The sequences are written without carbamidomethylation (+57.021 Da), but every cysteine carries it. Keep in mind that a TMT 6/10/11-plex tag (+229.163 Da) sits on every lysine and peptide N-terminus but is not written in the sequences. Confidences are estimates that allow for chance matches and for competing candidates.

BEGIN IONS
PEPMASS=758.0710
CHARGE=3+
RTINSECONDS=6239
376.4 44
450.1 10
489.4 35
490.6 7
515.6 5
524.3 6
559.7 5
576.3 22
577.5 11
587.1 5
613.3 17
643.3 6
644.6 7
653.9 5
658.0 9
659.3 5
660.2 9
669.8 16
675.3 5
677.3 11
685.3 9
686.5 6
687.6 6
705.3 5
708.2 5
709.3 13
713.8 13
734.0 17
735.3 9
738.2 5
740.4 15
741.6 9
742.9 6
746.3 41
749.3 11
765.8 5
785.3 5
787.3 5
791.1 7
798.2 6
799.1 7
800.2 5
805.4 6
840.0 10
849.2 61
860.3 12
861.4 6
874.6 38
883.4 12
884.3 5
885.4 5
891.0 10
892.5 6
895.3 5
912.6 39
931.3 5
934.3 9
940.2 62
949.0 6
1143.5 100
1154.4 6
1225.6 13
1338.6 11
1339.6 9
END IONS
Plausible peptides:
1. ALS(ph)PLS(ph)PVAIEQTSLK | 99%
Modified residues: phosphorylation on S3 and phosphorylation on S6
Formula: C90[13C]8H170N20[15N]2O34P2
Calculated mass: 2271.1934 Da
Error: -1.0 ppm
Share of listed intensity explained: 49%
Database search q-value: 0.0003
Measured neutral mass: 2271.191 Da
Fragment assignments: 376.4 = y(1), 489.4 = y(2), 490.6 = y(2) M+1, 524.3 = y(7)++, 559.7 = y(8)++, 576.3 = y(3), 613.3 = b(9)++, 658.0 = y(10)++, 659.3 = y(4)-H2O, 660.2 = b(4)-H2O or y(4)-NH3, 669.8 = b(10)++, 677.3 = y(4), 685.3 = b(11)-H3PO4++, 749.3 = b(12)-H3PO4++ or y(12)-H3PO4++, 805.4 = y(5), 840.0 = b(13)-H2O++, 849.2 = b(13)++, 860.3 = b(6)-H3PO4, 861.4 = b(6)-H3PO4 M+1, 883.4 = b(14)-H2O++, 892.5 = b(14)++, 934.3 = y(6), 940.2 = b(15)-H2O++ or b(6)-H2O, 949.0 = b(15)++, 1154.4 = b(8), 1225.6 = b(9), 1338.6 = b(10), 1339.6 = b(10) M+1

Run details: This one is from Homo sapiens. Sample conditions: strain: HEK293T; material: cells; extract: phosphopeptide enrichment (Fe-NTA); fraction: 5. Proteolytic enzyme: trypsin. Fragmentation by CID; spectra measured on Orbitrap Fusion Lumos. The fragment scans are low resolution (about ±0.5 m/z).